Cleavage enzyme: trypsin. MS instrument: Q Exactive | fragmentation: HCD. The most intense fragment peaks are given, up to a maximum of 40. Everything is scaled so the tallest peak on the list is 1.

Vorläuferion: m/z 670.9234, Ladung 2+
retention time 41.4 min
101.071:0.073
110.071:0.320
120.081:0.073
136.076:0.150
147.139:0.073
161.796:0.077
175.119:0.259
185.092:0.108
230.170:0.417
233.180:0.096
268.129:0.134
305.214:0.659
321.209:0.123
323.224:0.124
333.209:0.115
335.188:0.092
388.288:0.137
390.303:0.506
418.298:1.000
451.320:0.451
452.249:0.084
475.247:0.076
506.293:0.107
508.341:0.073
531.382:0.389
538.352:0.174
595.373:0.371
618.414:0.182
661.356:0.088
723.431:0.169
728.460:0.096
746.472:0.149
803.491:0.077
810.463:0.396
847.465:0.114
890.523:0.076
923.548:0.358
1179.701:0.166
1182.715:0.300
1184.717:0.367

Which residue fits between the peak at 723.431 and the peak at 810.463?
With a residue mass of 87.032, serine (S) matches the gap of 87.032.

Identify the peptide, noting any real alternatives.
[+304.2071]-ILSQGSK[+304.2071]
Estimated probability: 0.99

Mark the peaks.
418.298: b1 | 305.214: whole tag | 390.303: a1 | 451.320: y1 | 810.463: y5 | 531.382: b2 | 595.373: y3 | 923.548: y6 | 618.414: b3 | 538.352: y2 | 723.431: y4 | 746.472: b4 | 728.460: b4-18 | 803.491: b5 | 890.523: b6 | 101.071: immonium Q

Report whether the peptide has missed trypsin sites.
Zero missed sites.

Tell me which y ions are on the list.
y1, y2, y3, y4, y5 and y6.

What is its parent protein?
General vesicular transport factor p115 (USO1, O60763), residues 481 to 487.